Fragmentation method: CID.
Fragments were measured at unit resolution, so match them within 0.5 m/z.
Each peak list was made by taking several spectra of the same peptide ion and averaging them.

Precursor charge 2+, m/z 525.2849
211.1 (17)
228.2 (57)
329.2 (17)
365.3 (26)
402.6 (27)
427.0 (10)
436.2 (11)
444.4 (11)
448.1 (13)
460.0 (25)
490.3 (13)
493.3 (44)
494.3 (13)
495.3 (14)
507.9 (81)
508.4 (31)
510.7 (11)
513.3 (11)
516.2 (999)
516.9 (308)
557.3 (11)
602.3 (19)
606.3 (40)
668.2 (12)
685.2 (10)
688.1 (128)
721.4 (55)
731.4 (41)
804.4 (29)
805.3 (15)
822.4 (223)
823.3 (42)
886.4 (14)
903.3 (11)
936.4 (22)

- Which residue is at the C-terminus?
  Lysine, symbol K.

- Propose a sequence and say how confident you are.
  LNTDIQFAK, probability 99%

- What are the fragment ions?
  p-18^2 516.2; y7 822.4; b2 228.2; y6 721.4; y4 493.3; y7+i 823.3; y5 606.3; y3 365.3; y8-18^2 460.0; y8 936.4; y4+i 494.3

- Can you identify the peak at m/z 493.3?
  The signal at m/z 493.3 is annotated y4: the last 4 residues (QFAK), charge 1+.

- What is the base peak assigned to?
  m/z 516.2 is assigned as p-18^2, that is, the whole peptide after loss of water.

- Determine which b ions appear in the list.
  b2.